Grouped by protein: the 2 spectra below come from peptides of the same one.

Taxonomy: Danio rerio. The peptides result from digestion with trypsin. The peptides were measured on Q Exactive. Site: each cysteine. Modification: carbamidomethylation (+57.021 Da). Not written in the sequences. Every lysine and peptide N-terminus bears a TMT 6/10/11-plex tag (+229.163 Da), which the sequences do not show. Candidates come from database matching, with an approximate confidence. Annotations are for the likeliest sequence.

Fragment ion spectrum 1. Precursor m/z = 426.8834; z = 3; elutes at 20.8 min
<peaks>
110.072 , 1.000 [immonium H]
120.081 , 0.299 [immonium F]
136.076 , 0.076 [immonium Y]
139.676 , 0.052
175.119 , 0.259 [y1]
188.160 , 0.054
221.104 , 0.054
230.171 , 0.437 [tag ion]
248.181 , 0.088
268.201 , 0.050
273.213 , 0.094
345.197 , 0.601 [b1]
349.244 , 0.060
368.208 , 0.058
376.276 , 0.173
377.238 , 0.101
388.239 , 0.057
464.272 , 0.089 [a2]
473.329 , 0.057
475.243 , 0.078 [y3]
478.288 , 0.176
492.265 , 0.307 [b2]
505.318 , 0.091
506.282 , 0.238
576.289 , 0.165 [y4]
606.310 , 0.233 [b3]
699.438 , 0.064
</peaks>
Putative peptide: DFNPTHYR (secure)

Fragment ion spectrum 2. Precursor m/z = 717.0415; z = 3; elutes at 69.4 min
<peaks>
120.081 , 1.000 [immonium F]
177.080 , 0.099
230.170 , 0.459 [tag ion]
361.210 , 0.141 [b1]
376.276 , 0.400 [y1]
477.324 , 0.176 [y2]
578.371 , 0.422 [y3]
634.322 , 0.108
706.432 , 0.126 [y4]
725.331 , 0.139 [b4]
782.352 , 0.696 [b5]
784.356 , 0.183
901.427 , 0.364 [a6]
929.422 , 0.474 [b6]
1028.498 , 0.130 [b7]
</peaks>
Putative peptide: MFGCGFVSTGGLQTTK (secure)

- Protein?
  phosphoethanolamine N-methyltransferase (pmt, A0A8M9QB56).

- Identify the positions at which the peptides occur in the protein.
  DFNPTHYR (166-173), MFGCGFVSTGGLQTTK (263-278).

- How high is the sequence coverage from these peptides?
  The peptides cover 24 of the 498 residues, i.e. 5%.